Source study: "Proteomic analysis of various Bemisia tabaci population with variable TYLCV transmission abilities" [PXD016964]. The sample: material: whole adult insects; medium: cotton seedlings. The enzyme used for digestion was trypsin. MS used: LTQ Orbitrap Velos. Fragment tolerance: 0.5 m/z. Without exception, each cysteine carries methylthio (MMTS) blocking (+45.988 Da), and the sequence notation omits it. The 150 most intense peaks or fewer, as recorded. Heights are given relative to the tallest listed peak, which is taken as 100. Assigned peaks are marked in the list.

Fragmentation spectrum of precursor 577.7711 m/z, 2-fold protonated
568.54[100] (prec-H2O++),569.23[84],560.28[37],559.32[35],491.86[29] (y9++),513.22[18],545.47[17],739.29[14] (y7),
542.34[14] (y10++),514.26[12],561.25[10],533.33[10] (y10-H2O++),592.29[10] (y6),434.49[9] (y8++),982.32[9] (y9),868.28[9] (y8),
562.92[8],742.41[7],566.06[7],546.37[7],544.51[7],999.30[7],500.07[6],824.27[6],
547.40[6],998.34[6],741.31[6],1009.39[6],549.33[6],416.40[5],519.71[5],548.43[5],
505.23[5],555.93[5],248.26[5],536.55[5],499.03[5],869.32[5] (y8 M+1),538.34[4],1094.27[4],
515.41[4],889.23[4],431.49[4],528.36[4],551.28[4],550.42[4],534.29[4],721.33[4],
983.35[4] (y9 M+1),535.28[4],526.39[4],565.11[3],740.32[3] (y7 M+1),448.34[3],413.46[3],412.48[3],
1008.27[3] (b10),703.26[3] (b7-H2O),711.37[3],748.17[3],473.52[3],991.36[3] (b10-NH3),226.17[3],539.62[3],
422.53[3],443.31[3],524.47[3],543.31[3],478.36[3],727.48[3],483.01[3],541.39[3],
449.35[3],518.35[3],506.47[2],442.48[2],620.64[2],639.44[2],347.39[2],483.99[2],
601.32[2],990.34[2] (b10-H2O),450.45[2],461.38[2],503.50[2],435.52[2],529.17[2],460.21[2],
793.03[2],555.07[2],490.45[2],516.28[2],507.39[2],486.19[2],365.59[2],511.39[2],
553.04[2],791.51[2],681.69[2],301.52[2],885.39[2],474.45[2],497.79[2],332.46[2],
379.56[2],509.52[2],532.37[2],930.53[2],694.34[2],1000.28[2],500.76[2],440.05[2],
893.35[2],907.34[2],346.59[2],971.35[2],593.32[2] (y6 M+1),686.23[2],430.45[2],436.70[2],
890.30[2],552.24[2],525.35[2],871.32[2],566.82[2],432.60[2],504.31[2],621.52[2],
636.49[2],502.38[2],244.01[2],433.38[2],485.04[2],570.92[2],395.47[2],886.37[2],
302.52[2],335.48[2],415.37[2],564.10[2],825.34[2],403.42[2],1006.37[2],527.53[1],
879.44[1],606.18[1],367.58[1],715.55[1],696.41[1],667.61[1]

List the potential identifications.
ATNEM[Oxidation]GTSVTK
Assignment confidence: very high, 99%

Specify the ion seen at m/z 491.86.
At m/z 491.86 the ion is y9++, which denotes the last 9 residues (NEMGTSVTK), charge 2+.